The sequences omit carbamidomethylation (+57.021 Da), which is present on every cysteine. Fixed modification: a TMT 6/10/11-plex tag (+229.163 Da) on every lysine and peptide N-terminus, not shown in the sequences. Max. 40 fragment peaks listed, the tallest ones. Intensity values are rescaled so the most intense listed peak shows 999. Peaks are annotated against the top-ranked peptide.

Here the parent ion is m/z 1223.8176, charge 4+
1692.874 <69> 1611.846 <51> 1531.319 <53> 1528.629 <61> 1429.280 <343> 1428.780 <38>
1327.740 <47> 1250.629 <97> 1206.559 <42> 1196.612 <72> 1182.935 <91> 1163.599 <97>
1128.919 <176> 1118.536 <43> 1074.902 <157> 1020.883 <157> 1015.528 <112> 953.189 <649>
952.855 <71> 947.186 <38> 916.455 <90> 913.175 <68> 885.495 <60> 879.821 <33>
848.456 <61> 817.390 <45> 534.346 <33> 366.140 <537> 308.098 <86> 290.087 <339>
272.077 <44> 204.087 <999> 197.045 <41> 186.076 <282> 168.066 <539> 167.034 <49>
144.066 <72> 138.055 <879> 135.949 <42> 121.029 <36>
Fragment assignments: nothing assigned
Shortlist: unassigned
Precursor neutral mass: 4891.241 Da

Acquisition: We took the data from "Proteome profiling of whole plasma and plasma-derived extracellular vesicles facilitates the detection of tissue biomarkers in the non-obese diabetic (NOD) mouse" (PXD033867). The sample comes from Mus musculus. Sample conditions: strain: NOD; fraction: HiRIEF fraction 01. Cleaved with trypsin. Fragmentation: HCD; instrument: Q Exactive HF.